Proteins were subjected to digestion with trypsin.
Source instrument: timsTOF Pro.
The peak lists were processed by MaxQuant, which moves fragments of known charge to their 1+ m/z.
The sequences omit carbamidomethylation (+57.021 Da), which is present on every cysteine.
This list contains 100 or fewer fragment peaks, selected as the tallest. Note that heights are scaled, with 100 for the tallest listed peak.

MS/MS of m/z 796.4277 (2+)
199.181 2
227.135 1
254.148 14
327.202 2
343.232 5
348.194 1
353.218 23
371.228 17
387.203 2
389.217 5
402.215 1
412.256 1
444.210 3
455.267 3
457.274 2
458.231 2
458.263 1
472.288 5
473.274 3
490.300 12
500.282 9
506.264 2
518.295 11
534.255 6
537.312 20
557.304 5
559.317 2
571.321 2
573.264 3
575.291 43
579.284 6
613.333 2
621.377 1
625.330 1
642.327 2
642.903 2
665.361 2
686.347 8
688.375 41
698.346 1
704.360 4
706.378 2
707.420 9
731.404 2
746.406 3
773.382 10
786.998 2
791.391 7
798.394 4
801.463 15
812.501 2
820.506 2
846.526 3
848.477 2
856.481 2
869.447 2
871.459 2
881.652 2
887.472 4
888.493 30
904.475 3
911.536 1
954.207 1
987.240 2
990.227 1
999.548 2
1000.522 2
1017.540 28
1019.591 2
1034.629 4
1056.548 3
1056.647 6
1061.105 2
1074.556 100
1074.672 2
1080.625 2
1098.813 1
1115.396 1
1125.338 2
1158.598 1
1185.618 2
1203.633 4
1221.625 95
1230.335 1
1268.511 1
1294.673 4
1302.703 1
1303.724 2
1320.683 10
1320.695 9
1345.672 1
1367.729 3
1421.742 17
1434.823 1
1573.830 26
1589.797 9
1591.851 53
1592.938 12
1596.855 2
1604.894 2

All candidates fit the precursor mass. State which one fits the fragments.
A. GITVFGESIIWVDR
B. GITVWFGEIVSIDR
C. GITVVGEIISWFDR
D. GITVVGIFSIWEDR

It is A, GITVFGESIIWVDR. Matched b and y ions stand at 17 for A, 7 for B, 5 for C and 5 for D.

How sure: 99%
Ions assigned: 1074.556 y9, 1221.625 y10, 1591.851 precursor, 575.291 y4, 688.375 y5, 888.493 y7, 1017.540 y8, 353.218 b4-H2O, 1421.742 y12, 371.228 b4, 801.463 y6, 254.148 b3-H2O, 490.300 a5, 518.295 b5, 773.382 b8-H2O, 1320.695 y11, 500.282 b5-H2O, 686.347 b7-H2O, 791.391 b8, 557.304 b6-H2O, 343.232 a4, 389.217 y3, 1203.633 b11, 704.360 b7, 904.475 b9, 1056.548 y9-H2O, 999.548 b10-H2O, 871.459 y7-NH3, 1185.618 b11-H2O, 1302.703 b12, 348.194 TVF internal